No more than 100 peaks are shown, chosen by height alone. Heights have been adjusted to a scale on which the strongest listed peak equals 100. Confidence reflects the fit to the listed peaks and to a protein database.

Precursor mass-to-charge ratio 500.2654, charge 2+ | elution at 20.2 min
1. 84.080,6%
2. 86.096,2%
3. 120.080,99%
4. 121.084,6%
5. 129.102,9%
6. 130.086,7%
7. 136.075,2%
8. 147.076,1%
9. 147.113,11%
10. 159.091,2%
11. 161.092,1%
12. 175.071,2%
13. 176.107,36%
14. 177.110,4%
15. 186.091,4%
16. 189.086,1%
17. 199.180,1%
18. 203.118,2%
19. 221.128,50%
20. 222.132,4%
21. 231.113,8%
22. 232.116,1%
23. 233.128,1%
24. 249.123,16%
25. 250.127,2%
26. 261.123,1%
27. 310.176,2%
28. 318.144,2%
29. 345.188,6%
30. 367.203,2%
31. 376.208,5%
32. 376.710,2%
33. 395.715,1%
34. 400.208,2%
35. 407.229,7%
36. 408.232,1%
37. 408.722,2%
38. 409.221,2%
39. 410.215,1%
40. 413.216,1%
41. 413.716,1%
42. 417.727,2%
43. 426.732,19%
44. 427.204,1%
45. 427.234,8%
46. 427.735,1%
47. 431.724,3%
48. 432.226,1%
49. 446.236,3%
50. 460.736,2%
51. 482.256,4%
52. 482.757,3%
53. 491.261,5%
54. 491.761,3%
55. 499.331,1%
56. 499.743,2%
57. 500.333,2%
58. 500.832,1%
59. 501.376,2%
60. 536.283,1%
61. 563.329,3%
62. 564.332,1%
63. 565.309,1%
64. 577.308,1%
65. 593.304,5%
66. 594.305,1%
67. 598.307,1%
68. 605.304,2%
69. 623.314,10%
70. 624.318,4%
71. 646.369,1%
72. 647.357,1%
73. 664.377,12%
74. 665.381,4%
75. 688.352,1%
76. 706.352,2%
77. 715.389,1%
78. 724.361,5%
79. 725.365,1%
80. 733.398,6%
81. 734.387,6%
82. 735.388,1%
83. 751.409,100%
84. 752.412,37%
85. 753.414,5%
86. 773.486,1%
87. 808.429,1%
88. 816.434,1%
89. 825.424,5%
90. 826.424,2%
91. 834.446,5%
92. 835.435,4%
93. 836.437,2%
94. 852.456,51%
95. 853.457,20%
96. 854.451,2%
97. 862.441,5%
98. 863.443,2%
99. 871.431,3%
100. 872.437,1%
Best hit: FTSTRPYK (almost certain)
PTMs: none | Chemical formula: C46H70N12O13 | Monoisotopic mass: 998.5185 Da | Intensity explained: 81% | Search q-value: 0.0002 | Observed mass: 998.516 Da | Residues whose order the peaks leave open: none
Labelled peaks:
  84.08 K-NH3 immonium
  120.08 F immonium
  121.08 F immonium iso1
  129.10 y1-H2O
  130.09 y1-NH3
  136.08 Y immonium
  147.11 y1
  161.09 int TS-CO
  189.09 int TS
  221.13 a2
  222.13 a2 iso1
  231.11 b2-H2O
  232.12 b2-H2O iso1
  233.13 int PY-CO
  249.12 b2
  250.13 b2 iso1
  261.12 int PY
  310.18 y2
  318.14 b3-H2O
  345.19 int STR
  367.20 y6-H2O^2
  376.21 y6^2
  376.71 y6^2 iso1
  407.23 y3
  408.23 y3 iso1
  417.73 y7-H2O^2
  426.73 y7^2
  427.23 y7^2 iso1
  427.74 y7^2 iso2
  446.24 int TSTR
  491.26 p-H2O^2
  491.76 p-H2O^2 iso1
  563.33 y4
  564.33 y4 iso1
  565.31 a5
  593.30 b5
  594.31 b5 iso1
  646.37 y5-H2O
  647.36 y5-NH3
  664.38 y5
  665.38 y5 iso1
  733.40 y6-H2O
  734.39 y6-NH3
  735.39 y6-NH3 iso1
  751.41 y6
  752.41 y6 iso1
  753.41 y6 iso2
  834.45 y7-H2O
  835.44 y7-NH3
  836.44 y7-NH3 iso1
  852.46 y7
  853.46 y7 iso1

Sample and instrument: Species sampled: Prevotella intermedia ATCC 25611 = DSM 20706. Sample details: strain: ATCC 25611. Digested with trypsin. Data acquired on Orbitrap Fusion Lumos.